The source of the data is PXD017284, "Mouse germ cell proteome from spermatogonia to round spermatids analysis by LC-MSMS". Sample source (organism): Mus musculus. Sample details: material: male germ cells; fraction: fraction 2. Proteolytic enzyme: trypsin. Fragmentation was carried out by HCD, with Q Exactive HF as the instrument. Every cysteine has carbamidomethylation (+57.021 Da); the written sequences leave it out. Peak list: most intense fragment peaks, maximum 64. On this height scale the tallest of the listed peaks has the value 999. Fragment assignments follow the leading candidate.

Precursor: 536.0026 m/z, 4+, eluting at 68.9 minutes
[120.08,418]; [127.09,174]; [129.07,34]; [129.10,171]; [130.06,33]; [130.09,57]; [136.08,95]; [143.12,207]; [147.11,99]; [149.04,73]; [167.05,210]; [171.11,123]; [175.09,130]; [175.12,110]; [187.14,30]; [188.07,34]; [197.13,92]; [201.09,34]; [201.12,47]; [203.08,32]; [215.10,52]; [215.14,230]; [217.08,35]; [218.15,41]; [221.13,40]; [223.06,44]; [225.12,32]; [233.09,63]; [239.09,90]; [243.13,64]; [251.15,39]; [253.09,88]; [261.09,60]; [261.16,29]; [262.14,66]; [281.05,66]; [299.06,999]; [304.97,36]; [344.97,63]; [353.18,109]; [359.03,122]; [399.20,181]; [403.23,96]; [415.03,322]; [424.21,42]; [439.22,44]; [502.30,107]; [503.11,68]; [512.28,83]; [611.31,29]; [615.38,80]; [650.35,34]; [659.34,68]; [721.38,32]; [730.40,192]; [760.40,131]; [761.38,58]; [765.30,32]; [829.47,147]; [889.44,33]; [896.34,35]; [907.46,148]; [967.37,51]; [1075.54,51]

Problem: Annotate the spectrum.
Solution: 147.11: y1; 262.14: y2; 399.20: y3; 512.28: y4; 659.34: y5; 760.40: y6; 907.46: y7; 1075.54: y9; 171.11: b2; 129.10: y1-H2O; 130.09: y1-NH3; 889.44: y7-H2O; 143.12: a2; 120.08: imm. F; 136.08: imm. Y

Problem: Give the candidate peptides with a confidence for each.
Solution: VAMEDYKDNPAFTFLHDK, confident

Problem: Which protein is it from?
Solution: SURP and G-patch domain-containing protein 1 (Sugp1, Q8CH02), residues 205 to 222.

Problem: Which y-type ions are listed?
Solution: y1, y2, y3, y4, y5, y6, y7 and y9.